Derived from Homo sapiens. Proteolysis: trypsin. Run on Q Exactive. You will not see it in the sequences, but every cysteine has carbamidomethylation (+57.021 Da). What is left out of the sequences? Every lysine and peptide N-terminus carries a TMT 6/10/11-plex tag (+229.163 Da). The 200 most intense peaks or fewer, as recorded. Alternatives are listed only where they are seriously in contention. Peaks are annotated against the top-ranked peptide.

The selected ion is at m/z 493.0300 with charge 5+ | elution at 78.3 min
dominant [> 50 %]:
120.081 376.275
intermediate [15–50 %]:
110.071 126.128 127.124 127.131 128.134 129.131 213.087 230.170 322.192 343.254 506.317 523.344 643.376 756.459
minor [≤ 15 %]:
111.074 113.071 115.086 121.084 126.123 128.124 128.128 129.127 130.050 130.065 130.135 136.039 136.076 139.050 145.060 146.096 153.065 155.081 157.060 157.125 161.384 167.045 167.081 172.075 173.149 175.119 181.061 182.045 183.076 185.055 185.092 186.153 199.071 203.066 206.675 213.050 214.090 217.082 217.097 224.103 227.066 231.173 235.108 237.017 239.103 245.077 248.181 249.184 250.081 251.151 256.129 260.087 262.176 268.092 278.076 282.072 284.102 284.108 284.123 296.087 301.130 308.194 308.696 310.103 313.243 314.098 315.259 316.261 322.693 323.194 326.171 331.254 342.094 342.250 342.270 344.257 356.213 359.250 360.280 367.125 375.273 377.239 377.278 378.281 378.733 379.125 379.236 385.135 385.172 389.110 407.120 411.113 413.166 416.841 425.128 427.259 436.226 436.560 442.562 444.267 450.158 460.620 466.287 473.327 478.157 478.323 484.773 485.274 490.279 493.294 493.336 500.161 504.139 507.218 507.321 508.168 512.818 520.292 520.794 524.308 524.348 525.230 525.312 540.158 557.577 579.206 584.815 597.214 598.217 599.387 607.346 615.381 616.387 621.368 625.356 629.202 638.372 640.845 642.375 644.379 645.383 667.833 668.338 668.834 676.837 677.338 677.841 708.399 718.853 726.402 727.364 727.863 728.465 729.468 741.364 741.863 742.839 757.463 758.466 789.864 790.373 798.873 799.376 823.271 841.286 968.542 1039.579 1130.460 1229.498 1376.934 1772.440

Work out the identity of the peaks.
376.28 (y1), 523.34 (y2), 262.18 (y2^2), 638.37 (y3), 343.25 (b1), 506.32 (b2), 643.38 (b3), 322.19 (b3^2), 756.46 (b4), 378.73 (b4^2), 427.26 (b5^2), 968.54 (b6), 484.77 (b6^2), 1039.58 (b7), 520.29 (b7^2), 584.82 (b8^2), 359.25 (y1-NH3), 676.84 (b10-H3PO4^2), 741.36 (b11-H3PO4^2), 798.87 (b12-H3PO4^2), 315.26 (a1), 478.32 (a2), 615.38 (a3), 728.47 (a4), 185.09 (int. PD-CO), 213.09 (int. PD), 217.08 (int. DE-CO), 227.07 (int. DE-H2O), 245.08 (int. DE), 251.15 (int. HL), 284.12 (int. PDA), 301.13 (int. YH), 326.17 (int. LPD), 413.17 (int. PDAE), 110.07 (imm H), 120.08 (imm F), 136.08 (imm Y), 230.17 (tag ion), 126.12 (reporter), 126.13 (reporter), 127.12 (reporter), 127.13 (reporter), 128.12 (reporter), 128.13 (reporter), 128.13 (reporter), 129.13 (reporter), 129.13 (reporter), 130.14 (reporter), 111.07 (imm H 13C), 121.08 (imm F 13C), 214.09 (int. PD 13C), 231.17 (tag ion 13C), 316.26 (a1 13C), 322.69 (b3^2 13C), 323.19 (b3^2 13C2), 344.26 (b1 13C), 377.28 (y1 13C), 378.28 (y1 13C2), 379.24 (b4^2 13C), 485.27 (b6^2 13C), 507.32 (b2 13C), 520.79 (b7^2 13C), 524.35 (y2 13C), 616.39 (a3 13C), 644.38 (b3 13C), 645.38 (b3 13C2), 677.34 (b10-H3PO4^2 13C), 677.84 (b10-H3PO4^2 13C2), 729.47 (a4 13C), 741.86 (b11-H3PO4^2 13C), 757.46 (b4 13C), 758.47 (b4 13C2), 799.38 (b12-H3PO4^2 13C)

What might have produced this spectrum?
  IYHLPDAES[Phospho]DEDEDFK: very strong, 99%

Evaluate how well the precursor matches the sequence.
A theoretical m/z of 493.0301 puts the error at -0.1 ppm.

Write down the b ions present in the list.
b1, b2, b3, b4, b5, b6, b7 and b8.